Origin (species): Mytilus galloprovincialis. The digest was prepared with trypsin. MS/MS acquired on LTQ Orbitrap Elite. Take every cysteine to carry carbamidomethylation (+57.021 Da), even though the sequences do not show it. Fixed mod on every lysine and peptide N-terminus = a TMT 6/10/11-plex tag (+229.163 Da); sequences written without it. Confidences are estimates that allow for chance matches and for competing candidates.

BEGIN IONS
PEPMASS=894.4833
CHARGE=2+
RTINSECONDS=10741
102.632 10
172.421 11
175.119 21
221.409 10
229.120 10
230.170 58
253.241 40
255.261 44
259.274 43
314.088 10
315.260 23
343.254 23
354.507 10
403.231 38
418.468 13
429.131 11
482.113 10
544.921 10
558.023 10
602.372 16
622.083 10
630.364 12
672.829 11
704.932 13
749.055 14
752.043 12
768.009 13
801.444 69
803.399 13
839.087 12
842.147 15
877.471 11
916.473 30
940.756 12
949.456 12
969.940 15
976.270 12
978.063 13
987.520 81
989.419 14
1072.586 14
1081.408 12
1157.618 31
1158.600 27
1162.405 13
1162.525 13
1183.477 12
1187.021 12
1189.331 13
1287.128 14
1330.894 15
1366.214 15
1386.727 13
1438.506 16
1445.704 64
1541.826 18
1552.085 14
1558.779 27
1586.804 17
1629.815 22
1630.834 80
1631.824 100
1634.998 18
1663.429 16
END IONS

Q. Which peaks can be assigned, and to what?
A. y1 175.119, whole tag 230.170, a1 315.260, b1 343.254, y3 403.231, a4 602.372, b4 630.364, y12^2 672.829, y7 801.444, y8 916.473, b7 987.520, b9 1157.618, y10 1158.600, y13 1445.704

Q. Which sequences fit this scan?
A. LTGELEDLGIDVER
Match confidence: 0.99

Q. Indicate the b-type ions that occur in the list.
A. b1, b4, b7 and b9.

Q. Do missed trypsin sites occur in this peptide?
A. There are none.

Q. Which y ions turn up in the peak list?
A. y1, y3, y7, y8, y10, y12 and y13.